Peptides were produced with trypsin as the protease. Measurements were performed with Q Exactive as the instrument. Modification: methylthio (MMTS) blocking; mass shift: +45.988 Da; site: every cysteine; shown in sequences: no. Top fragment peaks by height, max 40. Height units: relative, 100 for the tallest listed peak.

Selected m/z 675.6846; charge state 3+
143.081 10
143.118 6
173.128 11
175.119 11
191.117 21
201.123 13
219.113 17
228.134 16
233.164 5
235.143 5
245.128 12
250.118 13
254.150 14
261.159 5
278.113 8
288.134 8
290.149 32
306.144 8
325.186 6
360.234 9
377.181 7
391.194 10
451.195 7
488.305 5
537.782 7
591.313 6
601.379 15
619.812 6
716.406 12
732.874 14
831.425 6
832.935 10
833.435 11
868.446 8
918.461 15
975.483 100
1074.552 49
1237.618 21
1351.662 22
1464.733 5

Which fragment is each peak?
143.081 = b2, 173.128 = int. SL-CO, 175.119 = y1, 191.117 = int. AF-CO, 201.123 = int. SL, 219.113 = int. AF, 228.134 = int. LN, 250.118 = int. NY-CO, 278.113 = int. NY, 288.134 = int. FAS-H2O, 290.149 = b3, 306.144 = int. FAS, 360.234 = y3, 377.181 = int. NYV, 391.194 = int. LNY, 537.782 = y10++, 601.379 = y5, 716.406 = y6, 732.874 = y13++, 831.425 = y7, 832.935 = y15++, 833.435 = y15++ isotope, 868.446 = y16++, 918.461 = y8, 975.483 = y9, 1074.552 = y10, 1237.618 = y11, 1351.662 = y12, 1464.733 = y13

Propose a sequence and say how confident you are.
{"AAFASLLNYVGSDDLQGKR": "99%"}

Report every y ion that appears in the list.
y1, y3, y5, y6, y7, y8, y9, y10, y11, y12, y13, y15 and y16.